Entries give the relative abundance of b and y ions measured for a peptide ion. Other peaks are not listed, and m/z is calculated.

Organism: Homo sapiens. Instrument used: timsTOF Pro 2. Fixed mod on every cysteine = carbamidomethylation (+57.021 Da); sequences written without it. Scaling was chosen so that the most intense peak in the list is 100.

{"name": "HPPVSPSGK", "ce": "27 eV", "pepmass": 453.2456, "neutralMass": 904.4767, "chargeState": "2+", "mz": [235.119,291.166,332.172,388.219,431.240,475.251,518.272,574.320,671.372,702.357,759.378,768.425], "intensity": [42,11,18,34,14,23,21,30,100,27,22,69], "assignment": ["b2","y3","b3","y4","b4","y5","b5","y6","y7","b7","b8","y8"]}

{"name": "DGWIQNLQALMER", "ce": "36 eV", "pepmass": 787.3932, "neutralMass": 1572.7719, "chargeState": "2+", "mz": [359.135,435.202,472.219,548.286,600.278,619.323,714.321,747.382,860.466,974.509,1102.567,1215.651], "intensity": [100,41,75,60,72,62,32,53,33,43,34,67], "assignment": ["b3","y3","b4","y4","b5","y5","b6","y6","y7","y8","y9","y10"]}

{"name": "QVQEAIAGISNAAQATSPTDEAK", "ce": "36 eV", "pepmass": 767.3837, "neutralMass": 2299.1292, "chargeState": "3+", "mz": [347.193,356.193,462.219,485.235,524.251,556.273,563.267,595.288,660.320,669.357,695.826,740.394,747.352,752.368,797.415,816.397,848.400,910.499,919.437,1047.495,1118.532,1189.570,1253.648,1390.645], "intensity": [30,56,25,48,67,29,36,35,100,33,28,40,26,40,41,22,90,48,52,16,39,7,13,13], "assignment": ["y3","b3","y4","b4","y10(2+)","b5","y5","y12(2+)","y6","b6","y14(2+)","b7","y7","y15(2+)","b8","y17(2+)","y8","b9","y9","y10","y11","y12","b13","y14"]}

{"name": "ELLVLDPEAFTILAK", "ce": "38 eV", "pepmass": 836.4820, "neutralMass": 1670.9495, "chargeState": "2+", "mz": [243.134,331.234,356.218,444.318,455.286,545.366,568.370,683.397,692.434,763.471,780.450,892.514,980.530,989.567,1104.594,1217.678,1316.746,1429.830], "intensity": [68,54,100,45,90,44,58,30,8,31,27,23,23,74,31,68,26,59], "assignment": ["b2","y3","b3","y4","b4","y5","b5","b6","y6","y7","b7","y8","b9","y9","y10","y11","y12","y13"]}